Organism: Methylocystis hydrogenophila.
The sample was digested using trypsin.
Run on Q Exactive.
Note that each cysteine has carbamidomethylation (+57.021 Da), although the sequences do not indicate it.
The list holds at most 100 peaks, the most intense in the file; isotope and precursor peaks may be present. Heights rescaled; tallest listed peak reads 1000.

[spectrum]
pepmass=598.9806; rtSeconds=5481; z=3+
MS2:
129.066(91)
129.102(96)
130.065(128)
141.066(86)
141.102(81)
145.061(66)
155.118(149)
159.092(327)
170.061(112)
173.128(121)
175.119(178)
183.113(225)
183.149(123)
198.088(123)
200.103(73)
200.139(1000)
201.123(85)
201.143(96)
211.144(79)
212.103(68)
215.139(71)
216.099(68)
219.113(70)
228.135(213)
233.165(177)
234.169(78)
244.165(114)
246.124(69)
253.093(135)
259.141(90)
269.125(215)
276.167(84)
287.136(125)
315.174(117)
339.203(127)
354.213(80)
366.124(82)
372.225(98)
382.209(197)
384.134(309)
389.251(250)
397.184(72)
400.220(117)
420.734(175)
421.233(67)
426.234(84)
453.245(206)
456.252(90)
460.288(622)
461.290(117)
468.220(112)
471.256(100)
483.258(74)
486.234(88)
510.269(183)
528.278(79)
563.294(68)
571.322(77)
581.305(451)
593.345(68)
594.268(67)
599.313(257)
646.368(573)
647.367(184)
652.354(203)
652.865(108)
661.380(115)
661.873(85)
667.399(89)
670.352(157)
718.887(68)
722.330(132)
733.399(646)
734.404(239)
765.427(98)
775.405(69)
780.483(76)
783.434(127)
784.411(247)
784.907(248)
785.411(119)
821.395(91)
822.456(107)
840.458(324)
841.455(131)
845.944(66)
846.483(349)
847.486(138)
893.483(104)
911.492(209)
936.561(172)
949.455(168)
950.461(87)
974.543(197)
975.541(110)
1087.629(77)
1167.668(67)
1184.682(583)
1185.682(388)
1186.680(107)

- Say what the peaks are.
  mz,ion
175.119,y1+ +R
276.167,y2+ +T
389.251,y3+ +L
460.288,y4+ +A
646.368,y5+ +W
733.399,y6+ +S
846.483,y7+ +L
974.543,y8+ +Q
1087.629,y9+ +I
1184.682,y10+ +P
661.380,y11++ +H
718.887,y12++ +D
784.411,y13++ +M
228.135,b2+ +NL
821.395,b7+
949.455,b8+ +Q
259.141,y2-NH3+
372.225,y3-NH3+
315.174,y5-NH3++
652.865,y11-NH3++
775.405,y13-H2O++
200.139,a2+
173.128,int LS-CO
183.113,int LS-H2O
183.149,int PI-CO
201.123,int LS
211.144,int PI
215.139,int LT
253.093,int DH
339.203,int PIQ
384.134,int MDH
159.092,imm. W
201.143,a2+ 13C
461.290,y4+ 13C
647.367,y5+ 13C
734.404,y6+ 13C
784.907,y13++ 13C
785.411,y13++ 13C2
847.486,y7+ 13C
950.461,b8+ 13C
975.541,y8+ 13C
1185.682,y10+ 13C
1186.680,y10+ 13C2

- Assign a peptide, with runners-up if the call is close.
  {"NLMDHPIQLSWALTR": "99%"}

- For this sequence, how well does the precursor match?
  Compared with the calculated m/z (598.9822), the error amounts to -2.6 ppm.

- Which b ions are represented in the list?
  b2, b7 and b8.